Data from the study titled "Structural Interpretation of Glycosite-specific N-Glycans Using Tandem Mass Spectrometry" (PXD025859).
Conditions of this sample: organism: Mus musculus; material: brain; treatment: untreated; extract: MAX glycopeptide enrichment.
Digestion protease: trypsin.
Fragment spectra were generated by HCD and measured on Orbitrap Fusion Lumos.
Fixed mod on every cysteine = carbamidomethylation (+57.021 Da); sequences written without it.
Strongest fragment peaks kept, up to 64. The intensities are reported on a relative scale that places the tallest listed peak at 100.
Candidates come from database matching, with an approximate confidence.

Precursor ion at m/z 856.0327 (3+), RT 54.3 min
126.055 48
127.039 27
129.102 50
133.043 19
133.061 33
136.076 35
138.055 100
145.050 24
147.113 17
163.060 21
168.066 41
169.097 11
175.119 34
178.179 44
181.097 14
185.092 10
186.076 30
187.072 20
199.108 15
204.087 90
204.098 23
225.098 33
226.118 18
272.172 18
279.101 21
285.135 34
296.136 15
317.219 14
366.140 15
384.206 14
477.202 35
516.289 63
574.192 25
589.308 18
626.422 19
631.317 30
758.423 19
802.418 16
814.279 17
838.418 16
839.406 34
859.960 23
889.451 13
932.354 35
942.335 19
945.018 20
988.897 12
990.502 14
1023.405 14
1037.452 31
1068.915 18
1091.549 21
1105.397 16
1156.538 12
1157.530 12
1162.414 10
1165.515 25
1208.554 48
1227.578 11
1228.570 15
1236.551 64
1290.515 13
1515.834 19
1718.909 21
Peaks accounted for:
  133.061 y1 +N
  204.098 y2 +A
  225.098 b2 +SH
  296.136 b3 +A
  814.279 b7
  942.335 b8 +Q
  1105.397 b9 +Y
  1162.414 b10 +G
  1290.515 b11 +K
  932.354 b17^2
  988.897 b18^2 +I
  1068.915 b19^2 +C
  187.072 y2-NH3
  133.043 imm C(cam)
  136.076 imm Y
Candidate sequences: {"SHACENDQYGKPGGCSDICLLAN": "99%"}
Mods: only the fixed ones
Elemental formula: C103H160N32O39S3
Mass error: +3.1 ppm
Matched intensity: 19%
Cleavages seen: 12 of 22
Neutral mass: 2565.076 Da
Residues whose order the peaks leave open: S1-H2, C4-D7, P12-D17